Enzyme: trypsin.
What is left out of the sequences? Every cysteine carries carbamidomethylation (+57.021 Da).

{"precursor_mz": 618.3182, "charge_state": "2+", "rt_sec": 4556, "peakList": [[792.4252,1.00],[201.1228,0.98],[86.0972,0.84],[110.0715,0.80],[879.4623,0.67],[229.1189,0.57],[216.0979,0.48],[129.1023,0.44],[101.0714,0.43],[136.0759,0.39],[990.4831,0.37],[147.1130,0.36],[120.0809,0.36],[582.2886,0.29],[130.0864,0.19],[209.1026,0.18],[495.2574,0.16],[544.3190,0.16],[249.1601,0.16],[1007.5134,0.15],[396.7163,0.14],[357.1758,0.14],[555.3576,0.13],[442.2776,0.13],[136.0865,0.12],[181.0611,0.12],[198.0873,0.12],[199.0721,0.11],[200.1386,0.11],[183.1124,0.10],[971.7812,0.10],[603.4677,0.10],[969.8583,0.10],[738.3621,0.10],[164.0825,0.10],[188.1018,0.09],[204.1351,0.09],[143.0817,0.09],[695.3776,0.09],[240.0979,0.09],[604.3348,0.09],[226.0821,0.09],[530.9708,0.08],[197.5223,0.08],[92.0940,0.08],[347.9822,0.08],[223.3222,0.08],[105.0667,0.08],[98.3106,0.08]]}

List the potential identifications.
VEQSPLNSFSK [98%]

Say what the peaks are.
- 86.0972: imm(L/I)
- 101.0714: imm(Q)
- 120.0809: imm(F)
- 129.1023: y1-H2O
- 130.0864: y1-NH3
- 147.1130: y1
- 188.1018: int. QS-CO
- 198.0873: int. QS-H2O
- 201.1228: a2
- 216.0979: int. QS
- 229.1189: b2
- 357.1758: b3
- 396.7163: y7++
- 495.2574: y9-H2O++
- 582.2886: y5
- 695.3776: y6
- 792.4252: y7
- 879.4623: y8
- 990.4831: y9-NH3
- 1007.5134: y9

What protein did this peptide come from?
Transcription-repair-coupling factor (mfd, O26066, Helicobacter pylori), residues 208 to 218.

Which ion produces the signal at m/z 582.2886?
m/z 582.2886 is labelled y5, which refers to the last 5 residues (NSFSK), charge 1+.